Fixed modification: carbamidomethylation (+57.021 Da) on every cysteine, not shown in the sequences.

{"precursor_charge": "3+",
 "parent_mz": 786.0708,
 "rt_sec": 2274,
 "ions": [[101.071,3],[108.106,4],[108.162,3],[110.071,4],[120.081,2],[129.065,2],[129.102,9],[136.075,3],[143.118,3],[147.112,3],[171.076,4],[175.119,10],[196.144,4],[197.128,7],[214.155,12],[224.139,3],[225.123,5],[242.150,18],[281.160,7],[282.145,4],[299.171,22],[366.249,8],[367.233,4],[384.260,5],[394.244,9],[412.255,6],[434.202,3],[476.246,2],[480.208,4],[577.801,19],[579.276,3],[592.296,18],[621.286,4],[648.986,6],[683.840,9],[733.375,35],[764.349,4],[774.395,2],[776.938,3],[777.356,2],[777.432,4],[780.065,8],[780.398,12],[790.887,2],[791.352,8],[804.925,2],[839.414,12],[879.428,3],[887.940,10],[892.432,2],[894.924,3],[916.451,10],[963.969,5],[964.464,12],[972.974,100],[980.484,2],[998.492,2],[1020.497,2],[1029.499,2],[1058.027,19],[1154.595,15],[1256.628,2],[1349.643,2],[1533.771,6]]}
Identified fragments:
175.12: y1
1154.60: y9
577.80: y9++
683.84: y11++
733.38: y12++
790.89: y13++
839.41: y14++
887.94: y15++
916.45: y16++
972.97: y17++
1058.03: y19++
242.15: b2
299.17: b3
412.26: b4
1349.64: y11-NH3
879.43: y15-NH3++
963.97: y17-H2O++
964.46: y17-NH3++
224.14: b2-H2O
225.12: b2-NH3
281.16: b3-H2O
282.15: b3-NH3
394.24: b4-H2O
101.07: a1
214.16: a2
384.26: a4
780.07: p-H2O+++
780.40: p-NH3+++
171.08: internal-P(+15.99)G
197.13: internal-VP
480.21: internal-P(+15.99)GPPD
579.28: internal-P(+15.99)GPPDV
621.29: internal-PPDVPD
110.07: imm H
120.08: imm F
136.08: imm Y
Match: QLGLP(+15.99)GPPDVPDHAAYHPFRR, 90%
Modifications: oxidation on P5
Elemental formula: C107H158N32O29
Precursor mass error: +1.4 ppm
Explained intensity: 78%
Measured neutral mass: 2355.191 Da
Stretches of unproven order: Q1-L2, P11-D12, H13-R20

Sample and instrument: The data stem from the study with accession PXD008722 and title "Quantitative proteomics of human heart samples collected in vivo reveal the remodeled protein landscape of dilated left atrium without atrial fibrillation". The specimen is from Homo sapiens. Sample details: material: right atrium biopsy; clinical group: mitral valve regurgitation; fraction: 3. Proteolysis was carried out with trypsin. MS/MS on Q Exactive, fragmentation by HCD.